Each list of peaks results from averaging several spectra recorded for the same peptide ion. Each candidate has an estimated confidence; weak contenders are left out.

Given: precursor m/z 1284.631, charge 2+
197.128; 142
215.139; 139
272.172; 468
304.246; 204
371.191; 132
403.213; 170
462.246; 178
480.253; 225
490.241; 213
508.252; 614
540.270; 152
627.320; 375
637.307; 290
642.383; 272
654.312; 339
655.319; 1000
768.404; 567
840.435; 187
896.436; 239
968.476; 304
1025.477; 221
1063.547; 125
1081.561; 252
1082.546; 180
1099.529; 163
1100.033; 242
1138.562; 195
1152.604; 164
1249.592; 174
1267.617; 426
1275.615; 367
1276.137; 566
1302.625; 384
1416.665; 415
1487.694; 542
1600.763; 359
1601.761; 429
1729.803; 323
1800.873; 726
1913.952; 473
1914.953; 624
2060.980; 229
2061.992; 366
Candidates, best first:
* EIQHFIAELADYLELENHMPR | 0.99
Calculated monoisotopic mass: 2567.2479 Da | Share of listed intensity explained: 90% | Source protein: HTH-type transcriptional repressor FabR (fabR, P0ACU5) | Organism: Escherichia coli
Ions assigned: b5 655.319; y15 1800.873; b16 1914.953; b4 508.252; b6 768.404; p-NH3^2+ 1276.137; y12 1487.694; y16 1913.952; y2 272.172; y13 iso1 1601.761; b11 1267.617; y11 1416.665; a5 627.320; p-H2O^2+ 1275.615; y17 iso1 2061.992; y13 1600.763; y5 654.312; y14 1729.803; b8 968.476; b5-H2O 637.307; b9 1081.561; y18^2+ iso1 1100.033; y7 896.436; y17 2060.980; a4 480.253; y8 1025.477; b4-H2O 490.241; y9 1138.562; b9 iso1 1082.546; b11-H2O 1249.592; y3 403.213; b10 1152.604; y18^2+ 1099.529; y4 540.270; a2 215.139; b3 371.191; b9-H2O 1063.547

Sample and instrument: Species of origin: Escherichia coli. Fragmentation: HCD.